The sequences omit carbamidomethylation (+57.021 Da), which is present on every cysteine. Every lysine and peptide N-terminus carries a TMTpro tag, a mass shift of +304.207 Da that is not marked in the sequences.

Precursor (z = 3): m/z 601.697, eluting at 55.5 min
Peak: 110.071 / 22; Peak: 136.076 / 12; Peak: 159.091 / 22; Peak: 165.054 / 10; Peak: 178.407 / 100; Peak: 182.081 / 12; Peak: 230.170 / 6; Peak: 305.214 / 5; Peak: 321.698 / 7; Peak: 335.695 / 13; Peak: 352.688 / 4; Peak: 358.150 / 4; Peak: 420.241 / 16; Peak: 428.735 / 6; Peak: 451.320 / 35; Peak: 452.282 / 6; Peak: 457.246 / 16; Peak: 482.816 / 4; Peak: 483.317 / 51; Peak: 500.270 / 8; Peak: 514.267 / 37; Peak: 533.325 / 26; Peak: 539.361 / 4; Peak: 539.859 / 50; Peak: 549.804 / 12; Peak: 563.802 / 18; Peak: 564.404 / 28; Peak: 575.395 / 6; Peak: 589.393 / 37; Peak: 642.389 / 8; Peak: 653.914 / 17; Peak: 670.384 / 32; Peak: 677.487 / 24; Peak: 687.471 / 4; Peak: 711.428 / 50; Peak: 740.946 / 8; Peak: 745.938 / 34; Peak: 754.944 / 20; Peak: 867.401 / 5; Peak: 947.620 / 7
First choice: DLHWGNVLLK
Probability correct: 99%
Modifications: only the fixed ones
Elemental formula: C72[13C]14H137N17[15N]4O20
Calculated monoisotopic mass: 1802.0700 Da
Matched intensity: 40%
Backbone bonds with an ion: 9 of 9
From protein: Serine/threonine-protein kinase haspin (HASPIN, Q8TF76)
Position in protein: 649-658
Protein's organism: Homo sapiens
Observed mass: 1802.069 Da
What each peak is: 514.27 is b6 2+, 451.32 is y1, 670.38 is b3, 564.40 is y2, 533.33 is b2, 677.49 is y3, 110.07 is immonium H, 159.09 is immonium W, 563.80 is b7 2+, 457.25 is b5 2+, 420.24 is b1, 335.70 is b3 2+, 642.39 is a3, 947.62 is y6, 428.74 is b4 2+, 305.21 is intact tag, 358.15 is int(WGN)

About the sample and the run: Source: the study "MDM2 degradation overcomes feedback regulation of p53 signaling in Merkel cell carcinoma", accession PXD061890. Species: Homo sapiens. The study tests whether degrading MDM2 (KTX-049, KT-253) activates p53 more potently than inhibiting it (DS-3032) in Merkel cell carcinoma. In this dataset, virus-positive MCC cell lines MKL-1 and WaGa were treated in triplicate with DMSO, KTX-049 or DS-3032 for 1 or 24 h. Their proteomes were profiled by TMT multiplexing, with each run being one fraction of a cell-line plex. The proteins underwent trypsin digestion. MS2 spectra: HCD, acquired on Orbitrap Fusion Lumos.